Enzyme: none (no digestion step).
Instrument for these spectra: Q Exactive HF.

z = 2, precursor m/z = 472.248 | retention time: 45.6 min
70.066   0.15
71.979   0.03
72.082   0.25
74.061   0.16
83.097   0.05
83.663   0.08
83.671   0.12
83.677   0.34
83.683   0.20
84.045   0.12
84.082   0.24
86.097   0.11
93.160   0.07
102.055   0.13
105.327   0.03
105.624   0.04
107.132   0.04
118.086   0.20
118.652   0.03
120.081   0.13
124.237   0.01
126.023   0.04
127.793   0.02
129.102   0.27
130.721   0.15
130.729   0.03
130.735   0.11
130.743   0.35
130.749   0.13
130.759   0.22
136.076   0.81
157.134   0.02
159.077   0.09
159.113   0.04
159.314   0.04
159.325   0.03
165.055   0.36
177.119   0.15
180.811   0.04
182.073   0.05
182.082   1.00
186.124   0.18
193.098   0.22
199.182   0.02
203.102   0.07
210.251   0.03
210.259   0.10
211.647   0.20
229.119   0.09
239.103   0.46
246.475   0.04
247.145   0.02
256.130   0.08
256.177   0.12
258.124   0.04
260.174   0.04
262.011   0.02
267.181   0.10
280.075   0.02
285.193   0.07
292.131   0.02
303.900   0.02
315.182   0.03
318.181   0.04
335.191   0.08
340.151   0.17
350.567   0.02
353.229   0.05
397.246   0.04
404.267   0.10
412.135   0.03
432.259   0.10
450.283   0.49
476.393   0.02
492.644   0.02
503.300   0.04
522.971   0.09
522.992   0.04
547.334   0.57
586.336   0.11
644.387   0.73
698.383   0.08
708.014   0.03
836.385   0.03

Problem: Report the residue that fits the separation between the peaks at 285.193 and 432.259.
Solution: The gap amounts to 147.066; the matching residue is phenylalanine (F) at residue mass 147.068.

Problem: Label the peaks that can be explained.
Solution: y1 = 182.082; y2 = 239.103; y3 = 340.151; b2 = 186.124; b3 = 285.193; b4 = 432.259; b5 = 503.300; b3-18 = 267.181; b6-18 = 586.336; a4 = 404.267; int(VFA) = 318.181; immonium V = 72.082; immonium T = 74.061; immonium K-17 = 84.082; immonium F = 120.081; immonium Y = 136.076

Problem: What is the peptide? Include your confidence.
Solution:
1. GKVFATTGY [almost certain, 99%]

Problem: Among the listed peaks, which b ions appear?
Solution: b2, b3, b4 and b5.

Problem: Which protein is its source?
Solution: Glutamate receptor ionotropic, NMDA 2C (GRIN2C, Q14957), residues 751 to 759 (not unique: other genes encoding it, 1).

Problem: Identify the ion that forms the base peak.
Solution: For m/z 182.082, the assignment is y1: the last residue (Y), charge 1+.

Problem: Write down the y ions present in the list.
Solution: y1, y2 and y3.